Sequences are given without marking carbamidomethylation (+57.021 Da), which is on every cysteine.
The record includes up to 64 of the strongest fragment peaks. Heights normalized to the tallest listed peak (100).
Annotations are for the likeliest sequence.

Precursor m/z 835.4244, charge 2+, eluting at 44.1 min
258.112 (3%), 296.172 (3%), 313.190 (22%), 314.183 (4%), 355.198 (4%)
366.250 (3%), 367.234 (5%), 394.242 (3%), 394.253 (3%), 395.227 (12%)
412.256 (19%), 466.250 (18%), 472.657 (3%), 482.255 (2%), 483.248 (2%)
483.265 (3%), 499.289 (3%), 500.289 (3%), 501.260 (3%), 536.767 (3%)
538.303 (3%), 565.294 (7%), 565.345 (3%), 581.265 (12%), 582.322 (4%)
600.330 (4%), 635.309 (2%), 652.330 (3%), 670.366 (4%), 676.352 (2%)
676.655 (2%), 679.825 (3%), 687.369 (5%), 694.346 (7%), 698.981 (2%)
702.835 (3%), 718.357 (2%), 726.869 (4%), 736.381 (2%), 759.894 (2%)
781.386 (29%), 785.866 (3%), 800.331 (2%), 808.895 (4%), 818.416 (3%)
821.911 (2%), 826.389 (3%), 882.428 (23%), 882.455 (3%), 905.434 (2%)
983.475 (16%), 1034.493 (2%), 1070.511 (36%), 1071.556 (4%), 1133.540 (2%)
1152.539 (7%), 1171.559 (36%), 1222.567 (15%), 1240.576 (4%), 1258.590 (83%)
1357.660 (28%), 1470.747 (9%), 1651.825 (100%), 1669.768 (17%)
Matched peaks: y(4) at 581.27, y(5) +I at 694.35, y(6) +S at 781.39, y(7) +T at 882.43, y(8) +T at 983.48, y(9) +S at 1070.51, y(10) +T at 1171.56, y(11) +S at 1258.59, y(12) +V at 1357.66, y(13) +L at 1470.75, b(3) +QAL at 313.19, b(4) +V at 412.26, b(5) +S at 499.29, b(6) +T at 600.33, b(7) +S at 687.37, y(5)-H2O at 676.35, y(11)-H2O at 1240.58, y(13)-H2O^2 at 726.87, b(4)-H2O at 394.24, b(4)-NH3 at 395.23, b(5)-NH3 at 482.26, b(6)-H2O at 582.32, b(11)-H2O at 1071.56
Ranked matches: {"QALVSTSTTSIDYQR": "confident"}
Modifications: none
Calculated monoisotopic mass: 1668.8319 Da
Matched intensity: 58%
Cleavages seen: 10 of 14
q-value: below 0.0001
Protein match: Complement component C7 (c7b, A0A8D0AH51)
Position in protein: 311-325
Residues the ladder does not order: Q1-A2, D12-R15

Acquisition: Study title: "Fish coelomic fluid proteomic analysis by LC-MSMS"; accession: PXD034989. Peptides were produced with trypsin as the protease. The peptides were measured on timsTOF Pro.